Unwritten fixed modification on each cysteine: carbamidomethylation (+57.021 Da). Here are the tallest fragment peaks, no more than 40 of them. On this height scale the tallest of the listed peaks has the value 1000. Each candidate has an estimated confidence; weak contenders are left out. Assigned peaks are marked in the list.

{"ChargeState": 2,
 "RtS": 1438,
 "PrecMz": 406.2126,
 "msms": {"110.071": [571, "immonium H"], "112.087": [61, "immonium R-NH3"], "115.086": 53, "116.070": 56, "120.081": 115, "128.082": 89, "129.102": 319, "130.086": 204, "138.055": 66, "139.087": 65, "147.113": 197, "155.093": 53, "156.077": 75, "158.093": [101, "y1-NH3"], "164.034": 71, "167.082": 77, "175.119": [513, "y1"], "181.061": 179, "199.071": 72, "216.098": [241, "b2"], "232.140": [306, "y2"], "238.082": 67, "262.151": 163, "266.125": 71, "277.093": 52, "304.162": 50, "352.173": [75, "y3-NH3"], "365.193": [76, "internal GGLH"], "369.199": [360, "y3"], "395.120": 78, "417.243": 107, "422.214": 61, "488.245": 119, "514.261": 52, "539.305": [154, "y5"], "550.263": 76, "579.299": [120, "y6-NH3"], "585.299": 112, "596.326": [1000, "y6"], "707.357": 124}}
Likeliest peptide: [Carbamyl]-TAGGLHGR, probability 0.99
Modified residues: carbamylation on the N-terminus
Elemental formula: C32H54N14O11
Calculated mass: 810.4096 Da
Precursor error: +1.2 ppm
Matched intensity: 56%
Taxon: Homo sapiens
Order not shown by the fragments: T1-A2, G4-L5

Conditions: The sample analysed here came from Homo sapiens. Sample details: clinical group: histologically normal; time: adult; material: liver; extract: basic reversed-phase peptide fractionation; method: basic reversed-phase fractionation, LTQ Orbitrap Elite; fraction: 08. Digestion enzyme: trypsin. Fragment ions were generated by HCD.